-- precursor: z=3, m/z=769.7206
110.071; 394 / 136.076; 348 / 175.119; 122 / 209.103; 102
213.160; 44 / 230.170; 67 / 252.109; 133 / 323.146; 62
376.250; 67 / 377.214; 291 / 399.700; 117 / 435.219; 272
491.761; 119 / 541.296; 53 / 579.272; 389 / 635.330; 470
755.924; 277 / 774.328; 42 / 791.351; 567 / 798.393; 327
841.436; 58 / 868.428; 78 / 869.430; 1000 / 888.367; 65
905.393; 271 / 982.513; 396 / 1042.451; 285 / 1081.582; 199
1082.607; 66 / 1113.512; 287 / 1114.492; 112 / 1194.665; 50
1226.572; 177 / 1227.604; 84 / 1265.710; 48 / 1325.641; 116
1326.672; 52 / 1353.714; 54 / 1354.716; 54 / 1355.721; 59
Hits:
1. [TMTpro]-ASGDYAIVIAHNPDSDTTR [almost certain]
PTMs: a TMTpro tag on the N-terminus | Formula: C92[13C]7H156N26[15N]2O35 | Mass error: -2.8 ppm | Intensity explained: 77% | Bonds covered: 13 of 18 | Order not shown by the fragments: S2-D4, P13-D14, S15-D16
Fragment matches: imm(H) (110.071); imm(Y) (136.076); y1 (175.119); internal AH (209.103); internal IV (213.160); internal HN (252.109); internal AHN (323.146); b1 (376.250); y3 (377.214); y5 (579.272); b4 (635.330); y7-17 (774.328); y7 (791.351); b5 (798.393); a6 (841.436); b6 (869.430); y8-17 (888.367); y8 (905.393); b7 (982.513); y9 (1042.451); b8 (1081.582); b9 (1194.665); y11 (1226.572); b10 (1265.710); y12 (1325.641)

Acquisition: Species: Arabidopsis thaliana. Sample conditions: material: seedlings; medium: MS solid medium. enzyme=trypsin. Mass spectrometer Q Exactive HF, fragmentation HCD.